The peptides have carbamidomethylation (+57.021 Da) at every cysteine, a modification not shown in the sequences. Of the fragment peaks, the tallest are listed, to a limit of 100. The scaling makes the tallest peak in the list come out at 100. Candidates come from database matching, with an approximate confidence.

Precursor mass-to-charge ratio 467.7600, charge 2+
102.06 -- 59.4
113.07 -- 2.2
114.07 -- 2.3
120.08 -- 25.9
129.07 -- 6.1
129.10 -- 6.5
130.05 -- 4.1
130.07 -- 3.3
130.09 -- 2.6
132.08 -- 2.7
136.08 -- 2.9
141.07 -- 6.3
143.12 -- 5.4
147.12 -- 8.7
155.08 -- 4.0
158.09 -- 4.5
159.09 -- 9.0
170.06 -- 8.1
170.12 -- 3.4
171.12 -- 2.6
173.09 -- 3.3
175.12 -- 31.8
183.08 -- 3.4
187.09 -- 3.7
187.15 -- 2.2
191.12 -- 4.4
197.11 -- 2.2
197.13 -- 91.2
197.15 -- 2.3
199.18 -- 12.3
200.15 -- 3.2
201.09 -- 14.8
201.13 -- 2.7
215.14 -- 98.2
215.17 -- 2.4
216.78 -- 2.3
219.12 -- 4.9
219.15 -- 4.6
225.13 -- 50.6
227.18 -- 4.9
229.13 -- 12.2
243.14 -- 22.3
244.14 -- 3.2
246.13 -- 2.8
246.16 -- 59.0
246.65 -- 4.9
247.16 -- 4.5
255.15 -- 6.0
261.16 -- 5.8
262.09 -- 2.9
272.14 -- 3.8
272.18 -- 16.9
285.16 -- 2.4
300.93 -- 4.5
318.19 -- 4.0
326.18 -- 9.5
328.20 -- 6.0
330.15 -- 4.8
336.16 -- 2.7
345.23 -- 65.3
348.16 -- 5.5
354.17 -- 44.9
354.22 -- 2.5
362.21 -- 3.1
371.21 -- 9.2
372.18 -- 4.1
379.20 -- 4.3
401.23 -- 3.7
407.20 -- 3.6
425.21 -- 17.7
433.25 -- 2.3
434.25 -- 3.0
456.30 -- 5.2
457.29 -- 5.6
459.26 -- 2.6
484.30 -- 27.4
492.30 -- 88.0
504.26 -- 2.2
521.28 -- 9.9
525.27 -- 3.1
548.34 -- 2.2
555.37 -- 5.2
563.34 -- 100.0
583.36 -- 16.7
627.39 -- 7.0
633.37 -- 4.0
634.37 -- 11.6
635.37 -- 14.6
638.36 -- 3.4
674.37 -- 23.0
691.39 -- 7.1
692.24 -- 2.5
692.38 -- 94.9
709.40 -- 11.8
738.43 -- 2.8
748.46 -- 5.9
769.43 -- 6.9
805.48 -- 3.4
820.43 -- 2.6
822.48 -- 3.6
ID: ELEAFVAR (confidence 99%)
Modifications: none
Chemical formula: C42H67N11O13
Error: +14.4 ppm
Share of listed intensity explained: 65%
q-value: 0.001
Protein: ABC transporter ATP-binding protein (ykpA, A0A1D2KY73)
Observed mass: 933.505 Da
Residues the ladder does not order: none
Assignments: 102.06 [a1], 120.08 [immonium F], 143.12 [int. VA-CO], 158.09 [y1-NH3], 171.12 [int. VA], 173.09 [int. EA-CO], 175.12 [y1], 183.08 [int. EA-H2O], 191.12 [int. AF-CO], 201.09 [int. EA], 215.14 [a2], 219.12 [int. AF], 225.13 [b2-H2O], 229.13 [y2-NH3], 243.14 [b2], 246.16 [y2], 246.65 [y4^2], 318.19 [int. AFV], 328.20 [y3-NH3], 330.15 [int. EAF-H2O], 345.23 [y3], 348.16 [int. EAF], 354.17 [b3-H2O], 372.18 [b3], 425.21 [b4-H2O], 492.30 [y4], 563.34 [y5], 674.37 [y6-H2O], 692.38 [y6], 805.48 [y7]

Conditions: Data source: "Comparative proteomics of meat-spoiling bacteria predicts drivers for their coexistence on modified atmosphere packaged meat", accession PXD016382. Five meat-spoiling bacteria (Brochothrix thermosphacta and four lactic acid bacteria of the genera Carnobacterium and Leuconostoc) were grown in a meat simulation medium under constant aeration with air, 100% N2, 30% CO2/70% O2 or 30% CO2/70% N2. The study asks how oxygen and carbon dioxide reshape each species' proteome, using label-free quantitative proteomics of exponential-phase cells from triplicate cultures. Proteins were proteolysed with trypsin. The mass spectrometer used was Q Exactive HF-X, with HCD as the fragmentation method.